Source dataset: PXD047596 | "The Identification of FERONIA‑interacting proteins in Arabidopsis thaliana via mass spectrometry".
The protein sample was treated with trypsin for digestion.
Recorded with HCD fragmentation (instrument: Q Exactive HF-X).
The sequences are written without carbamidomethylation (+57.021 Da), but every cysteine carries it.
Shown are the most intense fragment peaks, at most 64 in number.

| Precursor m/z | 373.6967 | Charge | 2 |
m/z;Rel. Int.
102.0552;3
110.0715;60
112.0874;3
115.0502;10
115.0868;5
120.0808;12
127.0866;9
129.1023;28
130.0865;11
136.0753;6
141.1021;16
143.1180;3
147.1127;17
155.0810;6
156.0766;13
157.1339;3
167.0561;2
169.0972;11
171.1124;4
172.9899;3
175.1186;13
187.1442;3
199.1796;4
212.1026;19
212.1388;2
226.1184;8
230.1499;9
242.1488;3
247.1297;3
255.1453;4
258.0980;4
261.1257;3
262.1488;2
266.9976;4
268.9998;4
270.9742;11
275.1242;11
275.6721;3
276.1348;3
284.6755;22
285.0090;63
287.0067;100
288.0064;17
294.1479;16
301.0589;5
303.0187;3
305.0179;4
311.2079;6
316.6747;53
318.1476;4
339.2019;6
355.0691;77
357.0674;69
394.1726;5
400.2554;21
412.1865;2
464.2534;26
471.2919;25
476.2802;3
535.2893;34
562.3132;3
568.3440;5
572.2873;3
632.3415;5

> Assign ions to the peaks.
147.1127 → y1 +K
294.1479 → y2 +M(ox)
464.2534 → y4 +GI
535.2893 → y5 +A
632.3415 → y6 +P
316.6747 → y6 2+
115.0502 → b2 +GG
212.1026 → b3 +P
129.1023 → y1-H2O
130.0865 → y1-NH3
230.1499 → y2-CH4SO
276.1348 → y2-H2O
400.2554 → y4-CH4SO
471.2919 → y5-CH4SO
568.3440 → y6-CH4SO
284.6755 → y6-CH4SO 2+
226.1184 → int(GPA)
242.1488 → int(AGI)
318.1476 → int(GIM(ox))
339.2019 → int(PAGI)

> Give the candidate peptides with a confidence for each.
GGPAGIM(ox)K (99%)

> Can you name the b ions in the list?
b2 and b3.

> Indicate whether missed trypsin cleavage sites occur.
There are none.

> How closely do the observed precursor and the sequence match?
Taking 373.6969 as the calculated m/z, the error equals -0.6 ppm.

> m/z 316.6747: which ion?
You are looking at y6 2+ at m/z 316.6747, which corresponds to the last 6 residues (PAGIMK), charge 2+.